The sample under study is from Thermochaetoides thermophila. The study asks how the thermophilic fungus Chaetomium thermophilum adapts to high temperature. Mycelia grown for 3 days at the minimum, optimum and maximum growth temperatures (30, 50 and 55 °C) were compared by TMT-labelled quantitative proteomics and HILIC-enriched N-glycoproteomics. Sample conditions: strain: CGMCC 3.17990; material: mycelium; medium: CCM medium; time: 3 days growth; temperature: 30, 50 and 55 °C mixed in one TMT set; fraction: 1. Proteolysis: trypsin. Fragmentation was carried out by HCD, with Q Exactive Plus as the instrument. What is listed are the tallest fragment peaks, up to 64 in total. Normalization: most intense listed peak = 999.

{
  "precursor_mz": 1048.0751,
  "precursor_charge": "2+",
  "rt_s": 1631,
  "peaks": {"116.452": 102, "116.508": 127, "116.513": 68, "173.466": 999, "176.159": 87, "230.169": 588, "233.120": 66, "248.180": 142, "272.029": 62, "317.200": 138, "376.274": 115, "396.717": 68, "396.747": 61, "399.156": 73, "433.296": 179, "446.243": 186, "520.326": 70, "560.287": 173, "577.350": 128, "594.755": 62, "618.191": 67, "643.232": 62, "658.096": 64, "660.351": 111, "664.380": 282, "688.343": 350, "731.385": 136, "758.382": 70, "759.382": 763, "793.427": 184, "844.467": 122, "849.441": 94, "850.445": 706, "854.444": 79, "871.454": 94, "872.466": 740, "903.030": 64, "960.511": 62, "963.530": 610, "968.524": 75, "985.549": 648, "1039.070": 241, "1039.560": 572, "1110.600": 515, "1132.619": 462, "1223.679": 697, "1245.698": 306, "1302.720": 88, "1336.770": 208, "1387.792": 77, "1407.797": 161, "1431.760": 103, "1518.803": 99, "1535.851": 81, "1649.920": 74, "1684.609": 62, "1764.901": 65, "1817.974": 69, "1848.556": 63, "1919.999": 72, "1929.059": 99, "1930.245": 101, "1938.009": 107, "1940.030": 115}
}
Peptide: (+229.16)-SENQAILFLGESGSGK(+229.16), 99%
Mods: a TMT 6/10/11-plex tag on the N-terminus and a TMT 6/10/11-plex tag on K16
Formula: C86[13C]8H153N21[15N]2O30
Monoisotopic mass: 2094.1363 Da
Precursor mass error: -0.3 ppm
Cleavages seen: 15 of 15
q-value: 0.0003
Taxon: Chaetomium thermophilum
Precursor neutral mass: 2094.136 Da
Order taken from the database: none
Fragment ions: 230.169 intact tag, 317.200 b1, 376.274 y1, 433.296 y2, 446.243 b2, 520.326 y3, 560.287 b3, 577.350 y4, 660.351 a4, 664.380 y5, 688.343 b4, 731.385 a5, 759.382 b5, 793.427 y6, 844.467 a6, 850.445 y7, 854.444 b6-H2O, 872.466 b6, 963.530 y8, 968.524 b7-NH3, 985.549 b7, 1039.070 prec-H2O++, 1039.560 prec-NH3++, 1110.600 y9, 1132.619 b8, 1223.679 y10, 1245.698 b9, 1302.720 b10, 1336.770 y11, 1407.797 y12, 1431.760 b11, 1518.803 b12, 1535.851 y13, 1649.920 y14